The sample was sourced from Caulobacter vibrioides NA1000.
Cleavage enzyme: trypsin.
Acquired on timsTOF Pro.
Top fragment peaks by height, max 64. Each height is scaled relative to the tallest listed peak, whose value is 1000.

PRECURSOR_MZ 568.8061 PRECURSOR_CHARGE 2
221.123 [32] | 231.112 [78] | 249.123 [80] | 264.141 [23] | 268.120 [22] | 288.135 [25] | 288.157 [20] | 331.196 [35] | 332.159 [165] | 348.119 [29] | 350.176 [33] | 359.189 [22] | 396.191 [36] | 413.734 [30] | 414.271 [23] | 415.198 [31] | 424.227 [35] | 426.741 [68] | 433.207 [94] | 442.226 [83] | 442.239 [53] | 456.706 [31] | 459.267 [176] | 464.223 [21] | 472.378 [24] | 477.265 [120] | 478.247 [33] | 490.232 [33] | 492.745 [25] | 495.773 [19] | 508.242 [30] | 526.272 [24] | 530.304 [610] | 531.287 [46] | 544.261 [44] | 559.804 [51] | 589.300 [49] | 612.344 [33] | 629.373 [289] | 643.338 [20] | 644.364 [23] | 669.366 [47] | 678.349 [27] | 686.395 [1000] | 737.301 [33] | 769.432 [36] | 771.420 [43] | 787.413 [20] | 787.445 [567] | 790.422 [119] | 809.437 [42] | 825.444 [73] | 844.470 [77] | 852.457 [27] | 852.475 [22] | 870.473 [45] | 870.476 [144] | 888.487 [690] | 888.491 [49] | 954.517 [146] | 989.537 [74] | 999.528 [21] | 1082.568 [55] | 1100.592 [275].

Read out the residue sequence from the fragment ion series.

The precursor, m/z 568.8061 with charge state 2+, has neutral mass 1135.598 Da.

The y series is read from the C-terminus and starts from water plus a proton (19.018):
y(n) 459.267: +440.249 = a gap, not read here
y(n) 530.304: +71.037 = A
y(n) 629.373: +99.069 = V
y(n) 686.395: +57.022 = G
y(n) 787.445: +101.050 = T
y(n) 888.491: +101.046 = T
y(n) 989.537: +101.046 = T
From the end of the y ladder to the whole peptide (MH+): 147.07 = F

b ladder, starting at 1.007 for a proton, read from the N-terminus:
b2 249.123: +248.116 = a gap (could be F + T, in either order)
b(n) 508.242: +259.119 = a gap (could be C(+57.02) + V, or K + M, or M + Q, in either order)
b(n) 678.349: +170.107 = a gap (could be A + V, or G + L/I, in either order)
Remainder from the last b ion to MH+ minus water: 440.25 = a gap, not read here

So far the sequence reads FTTTGVA[440.249 Da], with masses in place of the unread parts.

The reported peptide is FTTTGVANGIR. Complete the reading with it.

440.249 = NGIR (calculated 440.250)
The peptide's calculated mass is 1135.599 Da.

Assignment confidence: 0.99
Fragment assignments: 231.112 [b2-H2O], 249.123 [b2], 332.159 [b3-H2O], 433.207 [b4-H2O], 442.239 [y4-NH3], 459.267 [y4], 490.232 [b5-H2O], 508.242 [b5], 530.304 [y5], 559.804 [parent-H2O++], 589.300 [b6-H2O], 612.344 [y6-NH3], 629.373 [y6], 669.366 [y7-NH3], 678.349 [b7], 686.395 [y7], 769.432 [y8-H2O], 787.445 [y8], 870.476 [y9-H2O], 888.491 [y9], 989.537 [y10]